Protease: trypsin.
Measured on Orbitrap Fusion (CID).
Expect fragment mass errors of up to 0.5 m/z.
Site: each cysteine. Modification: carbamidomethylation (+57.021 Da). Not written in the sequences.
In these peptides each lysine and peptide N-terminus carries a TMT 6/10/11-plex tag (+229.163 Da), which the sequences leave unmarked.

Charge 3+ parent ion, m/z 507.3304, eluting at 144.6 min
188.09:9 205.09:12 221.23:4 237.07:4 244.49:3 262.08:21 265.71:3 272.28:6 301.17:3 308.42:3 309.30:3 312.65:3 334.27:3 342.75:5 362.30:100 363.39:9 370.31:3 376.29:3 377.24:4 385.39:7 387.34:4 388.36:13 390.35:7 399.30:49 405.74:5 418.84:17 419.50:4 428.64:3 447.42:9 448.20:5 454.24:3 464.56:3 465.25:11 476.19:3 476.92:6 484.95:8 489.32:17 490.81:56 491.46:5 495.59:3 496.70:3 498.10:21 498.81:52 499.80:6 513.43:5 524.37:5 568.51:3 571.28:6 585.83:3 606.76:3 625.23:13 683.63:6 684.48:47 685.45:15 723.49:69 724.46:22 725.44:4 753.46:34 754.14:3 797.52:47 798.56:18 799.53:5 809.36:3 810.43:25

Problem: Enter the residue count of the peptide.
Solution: Number of residues: 11.

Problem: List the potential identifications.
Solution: DILLLPLQLPR
Posterior probability: 0.99
Other candidates: nothing close

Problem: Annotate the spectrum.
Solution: y2 = 272.28, y6++ = 362.30, y3 = 385.39, b5++ = 399.30, y7++ = 418.84, y4 = 513.43, b3 = 571.28, b9++ = 625.23, b4 = 684.48, b4 isotope = 685.45, y6 = 723.49, y6 isotope = 724.46, b5 = 797.52, b5 isotope = 798.56